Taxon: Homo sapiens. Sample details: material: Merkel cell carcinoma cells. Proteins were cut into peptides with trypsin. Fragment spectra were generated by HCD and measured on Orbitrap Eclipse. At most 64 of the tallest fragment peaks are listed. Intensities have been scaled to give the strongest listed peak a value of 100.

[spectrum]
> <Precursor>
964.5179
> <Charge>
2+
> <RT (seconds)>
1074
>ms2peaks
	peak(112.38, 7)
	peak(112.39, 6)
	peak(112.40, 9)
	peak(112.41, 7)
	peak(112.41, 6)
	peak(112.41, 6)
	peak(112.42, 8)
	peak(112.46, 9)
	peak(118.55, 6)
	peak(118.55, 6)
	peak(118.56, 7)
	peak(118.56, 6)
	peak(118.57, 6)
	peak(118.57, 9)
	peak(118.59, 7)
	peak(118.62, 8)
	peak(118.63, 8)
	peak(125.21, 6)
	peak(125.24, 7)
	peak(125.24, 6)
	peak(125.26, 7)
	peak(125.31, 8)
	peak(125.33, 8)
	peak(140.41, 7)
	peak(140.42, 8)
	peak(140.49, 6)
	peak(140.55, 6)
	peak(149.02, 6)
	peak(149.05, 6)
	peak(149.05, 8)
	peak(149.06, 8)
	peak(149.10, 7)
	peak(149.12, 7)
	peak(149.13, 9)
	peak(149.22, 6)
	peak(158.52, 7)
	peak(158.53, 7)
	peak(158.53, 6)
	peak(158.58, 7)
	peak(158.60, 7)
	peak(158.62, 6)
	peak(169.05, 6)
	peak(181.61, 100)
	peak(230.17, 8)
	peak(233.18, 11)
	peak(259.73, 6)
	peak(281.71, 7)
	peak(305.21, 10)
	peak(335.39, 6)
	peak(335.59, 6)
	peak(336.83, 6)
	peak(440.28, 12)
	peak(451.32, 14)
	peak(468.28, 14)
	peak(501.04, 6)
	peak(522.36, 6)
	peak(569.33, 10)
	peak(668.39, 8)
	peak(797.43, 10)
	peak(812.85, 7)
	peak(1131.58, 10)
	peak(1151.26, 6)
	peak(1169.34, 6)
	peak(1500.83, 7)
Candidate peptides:
1. [TMTpro]-YTVENGYSTSAK[TMTpro]	strong, 90%
Monoisotopic mass: 1927.0184 Da
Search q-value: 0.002
Taxon: Homo sapiens
Measured neutral mass: 1927.021 Da
Residues whose order the peaks leave open: N5-Y7, S8-S10
Fragment ions: 305.21: intact tag | 440.28: a1 | 451.32: y1 | 468.28: b1 | 522.36: y2 | 569.33: b2 | 668.39: b3 | 797.43: b4 | 1131.58: b7